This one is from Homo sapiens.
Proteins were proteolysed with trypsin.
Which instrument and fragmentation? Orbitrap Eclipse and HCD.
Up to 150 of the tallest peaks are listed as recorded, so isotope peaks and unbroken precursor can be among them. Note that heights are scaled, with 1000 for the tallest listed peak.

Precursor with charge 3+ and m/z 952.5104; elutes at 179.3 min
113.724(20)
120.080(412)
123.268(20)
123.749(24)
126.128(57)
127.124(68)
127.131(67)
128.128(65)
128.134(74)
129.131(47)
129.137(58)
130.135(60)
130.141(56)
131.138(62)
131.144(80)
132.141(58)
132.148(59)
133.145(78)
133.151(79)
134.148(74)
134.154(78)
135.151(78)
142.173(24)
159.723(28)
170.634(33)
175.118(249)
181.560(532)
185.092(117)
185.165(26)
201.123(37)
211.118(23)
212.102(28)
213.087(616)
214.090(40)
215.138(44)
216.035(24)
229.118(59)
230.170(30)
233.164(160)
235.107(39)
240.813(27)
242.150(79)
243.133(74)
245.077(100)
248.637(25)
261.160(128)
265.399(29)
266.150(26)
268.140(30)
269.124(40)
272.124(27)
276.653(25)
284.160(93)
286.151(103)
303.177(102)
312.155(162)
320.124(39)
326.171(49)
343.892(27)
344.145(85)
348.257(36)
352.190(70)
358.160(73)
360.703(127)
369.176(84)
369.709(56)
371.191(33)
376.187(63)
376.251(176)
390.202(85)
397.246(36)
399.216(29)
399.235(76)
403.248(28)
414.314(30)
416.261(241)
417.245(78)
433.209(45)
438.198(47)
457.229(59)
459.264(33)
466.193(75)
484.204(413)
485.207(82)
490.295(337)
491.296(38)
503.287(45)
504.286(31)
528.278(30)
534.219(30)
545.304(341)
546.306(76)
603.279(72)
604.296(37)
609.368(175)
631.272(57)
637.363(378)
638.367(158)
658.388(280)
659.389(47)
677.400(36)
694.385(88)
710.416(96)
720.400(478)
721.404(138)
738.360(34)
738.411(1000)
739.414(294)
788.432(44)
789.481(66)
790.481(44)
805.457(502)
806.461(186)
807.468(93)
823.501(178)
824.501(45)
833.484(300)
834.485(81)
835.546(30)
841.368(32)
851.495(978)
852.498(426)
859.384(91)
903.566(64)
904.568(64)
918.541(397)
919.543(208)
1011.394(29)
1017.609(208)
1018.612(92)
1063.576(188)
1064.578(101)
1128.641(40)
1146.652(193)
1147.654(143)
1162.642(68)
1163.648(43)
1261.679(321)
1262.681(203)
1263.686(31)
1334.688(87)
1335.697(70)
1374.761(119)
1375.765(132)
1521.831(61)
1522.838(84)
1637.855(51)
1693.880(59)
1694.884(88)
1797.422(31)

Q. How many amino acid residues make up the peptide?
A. Peptide length = 22 residues.

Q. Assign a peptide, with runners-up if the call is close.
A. [TMTpro]-ANFTLPDVGDFLDEVLFIELQR
Match probability: 0.99

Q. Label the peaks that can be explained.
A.
- 120.080: imm(F)
- 126.128: tag reporter
- 127.124: tag reporter
- 127.131: tag reporter
- 128.128: tag reporter
- 128.134: tag reporter
- 129.131: tag reporter
- 129.137: tag reporter
- 130.135: tag reporter
- 130.141: tag reporter
- 131.138: tag reporter
- 131.144: tag reporter
- 132.141: tag reporter
- 132.148: tag reporter
- 133.145: tag reporter
- 133.151: tag reporter
- 134.148: tag reporter
- 134.154: tag reporter
- 135.151: tag reporter
- 175.118: y1
- 185.092: PD-CO internal
- 201.123: LD-CO internal
- 213.087: PD internal
- 214.090: PD internal 13C
- 215.138: TL internal
- 229.118: LD internal
- 233.164: FL-CO internal
- 242.150: LQ internal
- 243.133: IE internal
- 245.077: DE internal
- 261.160: FL internal
- 272.124: DVG internal
- 286.151: y2-NH3
- 303.177: y2
- 312.155: PDV internal
- 320.124: GDF internal
- 326.171: LPD internal
- 344.145: DEV internal
- 348.257: a1
- 358.160: LDE internal
- 369.176: PDVG internal
- 371.191: ELQ internal
- 376.187: DFL internal
- 376.251: b1
- 390.202: FIE internal
- 399.235: y3-NH3
- 416.261: y3
- 433.209: GDFL internal
- 457.229: LDEV internal
- 484.204: PDVGD internal
- 485.207: PDVGD internal 13C
- 490.295: b2
- 491.296: b2 13C
- 503.287: LFIE internal
- 504.286: LFIE internal 13C
- 528.278: y4-NH3
- 545.304: y4
- 546.306: y4 13C
- 609.368: a3
- 631.272: PDVGDF internal
- 637.363: b3
- 638.367: b3 13C
- 658.388: y5
- 659.389: y5 13C
- 710.416: a4
- 720.400: b4-H2O
- 721.404: b4-H2O 13C
- 738.411: b4
- 739.414: b4 13C
- 788.432: y6-NH3
- 805.457: y6
- 806.461: y6 13C
- 807.468: y6 13C2
- 823.501: a5
- 824.501: a5 13C
- 833.484: b5-H2O
- 834.485: b5-H2O 13C
- 851.495: b5
- 852.498: b5 13C
- 918.541: y7
- 919.543: y7 13C
- 1017.609: y8
- 1018.612: y8 13C
- 1063.576: b7
- 1064.578: b7 13C
- 1128.641: y9-H2O
- 1146.652: y9
- 1147.654: y9 13C
- 1162.642: b8
- 1163.648: b8 13C
- 1261.679: y10
- 1262.681: y10 13C
- 1263.686: y10 13C2
- 1334.688: b10
- 1335.697: b10 13C
- 1374.761: y11
- 1375.765: y11 13C
- 1521.831: y12
- 1522.838: y12 13C
- 1693.880: y14
- 1694.884: y14 13C

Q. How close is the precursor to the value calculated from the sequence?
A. Calculated m/z 952.5099 implies an error of +0.6 ppm.

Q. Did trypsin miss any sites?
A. No.

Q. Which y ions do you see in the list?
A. y1, y2, y3, y4, y5, y6, y7, y8, y9, y10, y11, y12 and y14.